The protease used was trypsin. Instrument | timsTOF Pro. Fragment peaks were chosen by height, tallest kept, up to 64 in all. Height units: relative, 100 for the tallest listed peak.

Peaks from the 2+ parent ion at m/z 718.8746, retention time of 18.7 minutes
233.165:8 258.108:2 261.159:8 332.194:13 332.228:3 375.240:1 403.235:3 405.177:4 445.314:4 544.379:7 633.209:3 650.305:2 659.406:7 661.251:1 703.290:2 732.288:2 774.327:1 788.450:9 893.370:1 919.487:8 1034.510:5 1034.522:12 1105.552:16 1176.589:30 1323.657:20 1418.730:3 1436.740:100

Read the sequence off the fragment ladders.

From precursor m/z 718.8746 and charge 2+, the neutral mass comes to 1435.735 Da.

y ladder, starting at 19.018 for water plus a proton, read from the C-terminus:
y(n) 332.228: +313.210 = an unassigned stretch
y(n) 445.314: +113.086 = L/I
y(n) 544.379: +99.065 = V
y(n) 659.406: +115.027 = D
y(n) 788.450: +129.044 = E
y(n) 919.487: +131.037 = M
y(n) 1034.522: +115.035 = D
y(n) 1105.552: +71.030 = A
y(n) 1176.589: +71.037 = A
y(n) 1323.657: +147.068 = F
Gap between the last y ion and the whole peptide (MH+): 113.08 = L/I

b ladder, starting at 1.007 for a proton, read from the N-terminus:
b2 261.159: +260.152 = perhaps F + L/I (order unknown)
b3 332.194: +71.035 = A
b4 403.235: +71.041 = A
b(n) 893.370: +490.135 = an unassigned stretch

That gives LFAADMEDVL(313.210 Da); these steps do not settle the rest. Mass does not tell L from I, so L stands for either.

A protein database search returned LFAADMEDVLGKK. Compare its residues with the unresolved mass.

Gap 313.210 -> GKK (313.211)
Its calculated mass is 1435.738 Da, and the precursor gives 1435.735.

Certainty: 99%
Peak labels: a2 = 233.165, internal AAD = 258.108, b2 = 261.159, b3 = 332.194, y3 = 332.228, a4 = 375.240, b4 = 403.235, internal FAAD = 405.177, y4 = 445.314, y5 = 544.379, y6 = 659.406, y7 = 788.450, b8 = 893.370, y8 = 919.487, y9 = 1034.522, y10 = 1105.552, y11 = 1176.589, y12 = 1323.657, precursor = 1436.740